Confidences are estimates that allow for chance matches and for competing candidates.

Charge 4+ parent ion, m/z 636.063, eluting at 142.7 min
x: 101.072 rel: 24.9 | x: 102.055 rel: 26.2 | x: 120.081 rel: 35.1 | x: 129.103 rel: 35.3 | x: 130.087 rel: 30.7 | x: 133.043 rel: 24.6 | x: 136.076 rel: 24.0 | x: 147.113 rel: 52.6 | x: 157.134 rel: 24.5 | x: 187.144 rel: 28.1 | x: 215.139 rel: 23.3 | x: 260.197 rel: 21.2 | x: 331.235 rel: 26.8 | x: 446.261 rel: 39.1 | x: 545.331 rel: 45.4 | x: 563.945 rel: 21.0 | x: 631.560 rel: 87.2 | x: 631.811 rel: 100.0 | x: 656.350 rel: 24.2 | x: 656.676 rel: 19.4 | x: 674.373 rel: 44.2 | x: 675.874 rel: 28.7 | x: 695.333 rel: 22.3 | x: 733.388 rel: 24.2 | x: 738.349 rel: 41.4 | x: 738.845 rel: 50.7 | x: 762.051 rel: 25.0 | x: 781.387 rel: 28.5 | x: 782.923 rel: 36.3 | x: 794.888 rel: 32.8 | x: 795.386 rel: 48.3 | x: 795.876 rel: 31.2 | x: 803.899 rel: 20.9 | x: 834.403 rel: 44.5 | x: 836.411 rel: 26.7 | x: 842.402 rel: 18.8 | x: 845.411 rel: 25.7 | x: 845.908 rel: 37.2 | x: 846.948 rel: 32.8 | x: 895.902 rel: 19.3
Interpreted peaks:
prec-NH3++++: 631.811
prec-H2O++++: 631.560
y1: 147.113
b12-NH3++: 738.845
b13-NH3++: 795.386
y5: 545.331
y7: 834.403
y6: 674.373
b12-H2O++: 738.349
y4: 446.261
b14-NH3++: 845.908
y1-H2O: 129.103
b13-H2O++: 794.888
y1-NH3: 130.087
int. LT-CO: 187.144
y3: 331.235
a1: 102.055
b14-H2O++: 845.411
immonium Q: 101.072
immonium C(cam): 133.043
immonium Y: 136.076
int. LT: 215.139
y2: 260.197
b13++: 803.899
Peptide candidates:
1. Q[+0.9840]ESTEYRRQVQSLTC[+57.0215]EVDALK (35%)
2. QESTEYRRQVQ[+0.9840]SLTC[+57.0215]EVDALK (30%)
3. QESTEYRRQ[+0.9840]VQSLTC[+57.0215]EVDALK (25%)
These differ only in where the modification sits.
Protein's organism: Homo sapiens
Observed mass: 2540.223 Da

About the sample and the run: The sample was taken from Homo sapiens. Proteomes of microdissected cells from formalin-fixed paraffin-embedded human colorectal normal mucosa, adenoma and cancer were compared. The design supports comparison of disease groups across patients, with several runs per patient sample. The proteins were cleaved with trypsin. Peptides were fragmented with HCD.